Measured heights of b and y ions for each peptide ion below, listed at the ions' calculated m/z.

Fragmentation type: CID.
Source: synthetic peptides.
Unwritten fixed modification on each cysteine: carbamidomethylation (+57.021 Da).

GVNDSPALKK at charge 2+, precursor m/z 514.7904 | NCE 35
436.745(999) y8++
643.414(529) y6
872.484(350) y8
556.382(220) y5
758.441(210) y7
386.167(180) b4
754.373(80) b8
157.097(60) b2
275.208(60) y2
473.199(60) b5
486.280(60) y9++
271.140(50) b3
322.211(30) y6++
388.292(30) y3
882.468(30) b9
459.329(20) y4
379.724(10) y7++
641.289(10) b7

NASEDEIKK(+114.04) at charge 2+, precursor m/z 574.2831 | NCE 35
962.479(999) y7
517.189(859) b5
746.404(599) y5
389.251(460) y2
875.447(420) y6
502.335(360) y3
261.156(310) y1
481.743(310) y7++
631.377(250) y4
186.087(240) b2
759.316(220) b7
646.231(130) b6
887.411(120) b8
402.162(70) b4
273.119(60) b3
316.192(60) y4++
444.209(60) b8++
373.706(30) y5++
438.227(20) y6++
1033.516(20) y8

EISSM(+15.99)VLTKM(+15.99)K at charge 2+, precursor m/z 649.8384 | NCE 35
585.317(999) y10++
528.775(799) y9++
576.786(699) b10++
523.291(300) y4
636.375(300) y5
1056.543(300) y9
735.443(200) y6
969.511(200) y8
1152.564(200) b10
294.148(100) y2
422.243(100) y3

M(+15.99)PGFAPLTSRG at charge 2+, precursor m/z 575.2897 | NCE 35
630.357(999) y6
701.394(500) y7
520.222(320) b5
905.484(320) y9
449.185(160) b4
848.462(160) y8
501.772(130) y10++
245.095(100) b2
315.682(80) y6++
420.220(60) y4
1002.537(60) y10
302.117(50) b3
537.774(40) b10++
319.172(30) y3
533.304(30) y5
453.246(10) y9++
730.359(10) b7

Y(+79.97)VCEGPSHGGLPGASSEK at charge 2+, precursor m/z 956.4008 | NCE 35
675.331(999) y7
1237.471(879) b11
785.352(420) y16++
1280.623(340) y14
902.458(310) y10
1223.601(140) y13
1462.582(120) b14
1010.344(100) b8
450.219(90) y4
1039.517(90) y11
1124.387(90) b10
640.815(80) y14++
845.436(80) y9
503.136(70) b3
788.415(60) y8
1391.545(60) b13
632.179(50) b4
696.276(50) b13++
705.336(50) y15++
883.348(50) b17++
1067.365(50) b9
1409.666(50) y15
363.187(40) y3
521.257(40) y5
578.278(40) y6
689.200(40) b5
786.253(40) b6
834.886(30) y17++
1126.549(30) y12
520.262(20) y11++
1334.524(20) b12
1549.614(20) b15
343.105(10) b2
451.733(10) y10++
612.304(10) y13++
731.795(10) b14++
775.311(10) b15++
873.285(10) b7
1765.689(10) b17